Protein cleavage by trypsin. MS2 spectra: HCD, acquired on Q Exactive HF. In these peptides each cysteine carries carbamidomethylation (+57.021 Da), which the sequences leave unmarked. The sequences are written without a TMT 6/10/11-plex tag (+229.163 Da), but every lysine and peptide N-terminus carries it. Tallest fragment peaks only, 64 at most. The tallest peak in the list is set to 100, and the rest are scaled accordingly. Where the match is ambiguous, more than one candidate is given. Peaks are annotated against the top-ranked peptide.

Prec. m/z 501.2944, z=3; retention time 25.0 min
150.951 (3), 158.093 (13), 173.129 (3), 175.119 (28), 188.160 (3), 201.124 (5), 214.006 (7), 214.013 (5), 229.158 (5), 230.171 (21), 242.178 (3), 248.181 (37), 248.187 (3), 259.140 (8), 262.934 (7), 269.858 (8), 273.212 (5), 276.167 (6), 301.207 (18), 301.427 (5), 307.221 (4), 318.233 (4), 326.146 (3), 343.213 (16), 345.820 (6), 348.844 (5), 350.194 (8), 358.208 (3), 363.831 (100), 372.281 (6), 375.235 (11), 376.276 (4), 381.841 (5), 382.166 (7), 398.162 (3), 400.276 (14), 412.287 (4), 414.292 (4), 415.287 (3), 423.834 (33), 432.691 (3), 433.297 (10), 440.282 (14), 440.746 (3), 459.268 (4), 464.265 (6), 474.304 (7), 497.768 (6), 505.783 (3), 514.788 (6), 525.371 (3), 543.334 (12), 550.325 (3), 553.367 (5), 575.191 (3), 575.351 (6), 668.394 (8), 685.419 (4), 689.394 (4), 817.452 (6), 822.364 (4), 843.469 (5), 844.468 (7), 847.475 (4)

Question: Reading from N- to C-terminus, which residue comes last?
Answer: Arginine, written R.

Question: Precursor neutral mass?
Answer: Mass (neutral) 1500.861 Da, computed as (m/z − 1.00728) × 3.

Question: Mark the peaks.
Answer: {"175.119": "y1 +R", "276.167": "y2 +T", "375.235": "y3 +V", "474.304": "y4 +V", "575.351": "y5 +T", "689.394": "y6 +N", "817.452": "y7 +Q", "301.207": "b1 +A", "229.158": "b2(2+) +R", "685.419": "b4 +ID", "343.213": "b4(2+)", "464.265": "b6(2+) +QN", "514.788": "b7(2+) +T", "158.093": "y1-NH3", "259.140": "y2-NH3", "358.208": "y3-NH3", "440.282": "b2-NH3", "553.367": "b3-NH3", "668.394": "b4-NH3", "505.783": "b7-H2O(2+)", "273.212": "a1", "230.171": "intact tag"}

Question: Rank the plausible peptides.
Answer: ARIDQNTVVTR
Match confidence: very strong

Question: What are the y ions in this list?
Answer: y1, y2, y3, y4, y5, y6 and y7.

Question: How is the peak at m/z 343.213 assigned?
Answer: m/z 343.213: b4(2+), the first 4 residues (ARID), charge 2+.

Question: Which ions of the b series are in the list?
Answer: b1, b2, b4, b6 and b7.